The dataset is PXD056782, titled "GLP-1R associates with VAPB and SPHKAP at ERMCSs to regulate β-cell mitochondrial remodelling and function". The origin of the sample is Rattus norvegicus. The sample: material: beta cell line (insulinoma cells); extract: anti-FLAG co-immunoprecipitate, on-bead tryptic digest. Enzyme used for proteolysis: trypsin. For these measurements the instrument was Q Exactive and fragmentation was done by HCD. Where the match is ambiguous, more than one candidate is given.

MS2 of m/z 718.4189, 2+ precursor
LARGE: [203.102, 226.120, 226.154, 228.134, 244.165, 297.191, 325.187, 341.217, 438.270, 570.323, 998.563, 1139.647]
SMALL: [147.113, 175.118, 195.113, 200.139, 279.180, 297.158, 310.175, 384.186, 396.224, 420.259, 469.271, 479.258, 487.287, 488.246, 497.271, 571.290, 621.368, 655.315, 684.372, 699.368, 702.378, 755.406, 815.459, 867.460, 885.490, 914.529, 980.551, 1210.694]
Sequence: PKAPQVYTIPPPK
Probability correct: 99%
Modifications: none | Chemical formula: C69H110N16O17 | Theoretical neutral mass: 1434.8235 Da | Precursor error: -0.2 ppm
Matched peaks: {"147.11": "y1", "195.11": "int(PP)", "200.14": "int(KA)", "226.12": "int(PQ)", "226.15": "b2", "228.13": "int(QV)", "244.17": "y2", "279.18": "b3-18", "297.19": "b3", "325.19": "int(PQV)", "341.22": "y3", "396.22": "int(APQV)", "420.26": "y4-18", "438.27": "y4", "488.25": "int(PQVY)", "570.32": "y10(2+)", "621.37": "b6", "702.38": "int(PQVYTI)", "815.46": "y7", "867.46": "b8-18", "885.49": "b8", "914.53": "y8", "980.55": "b9-18", "998.56": "b9", "1139.65": "y10", "1210.69": "y11"}